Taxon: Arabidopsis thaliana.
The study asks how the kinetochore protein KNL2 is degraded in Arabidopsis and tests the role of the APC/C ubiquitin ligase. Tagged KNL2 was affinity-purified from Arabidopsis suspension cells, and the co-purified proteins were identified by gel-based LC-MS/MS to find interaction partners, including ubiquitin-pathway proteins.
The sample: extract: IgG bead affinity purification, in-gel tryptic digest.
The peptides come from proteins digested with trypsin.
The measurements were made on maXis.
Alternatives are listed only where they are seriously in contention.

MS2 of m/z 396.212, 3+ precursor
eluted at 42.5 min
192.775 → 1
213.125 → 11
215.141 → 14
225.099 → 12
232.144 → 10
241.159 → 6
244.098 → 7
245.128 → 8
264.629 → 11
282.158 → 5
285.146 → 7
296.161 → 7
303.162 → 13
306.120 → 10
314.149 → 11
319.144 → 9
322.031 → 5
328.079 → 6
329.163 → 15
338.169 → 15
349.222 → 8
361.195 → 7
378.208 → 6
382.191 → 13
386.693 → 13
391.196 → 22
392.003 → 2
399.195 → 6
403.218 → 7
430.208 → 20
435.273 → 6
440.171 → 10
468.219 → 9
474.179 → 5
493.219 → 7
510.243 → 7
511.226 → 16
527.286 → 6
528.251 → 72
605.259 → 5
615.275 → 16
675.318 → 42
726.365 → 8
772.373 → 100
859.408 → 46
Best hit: LTLSPFHSER
Est. probability: 99%
Molecular formula: C53H83N15O16
Calculated monoisotopic mass: 1185.6142 Da
Share of listed intensity explained: 67%
Backbone bonds with an ion: 6 of 9
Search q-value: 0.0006
Protein's organism: Arabidopsis thaliana
Observed mass: 1185.614 Da
Cleavage: one end was not made by the enzyme
Ion assignments: 215.141 b2, 225.099 int(HS), 245.128 int(PF), 264.629 y4^2, 329.163 y5-H2O^2, 338.169 y5^2, 382.191 int(PFH), 386.693 y6^2, 391.196 y3, 430.208 y7^2, 510.243 y4-H2O, 511.226 y4-NH3, 528.251 y4, 675.318 y5, 772.373 y6, 859.408 y7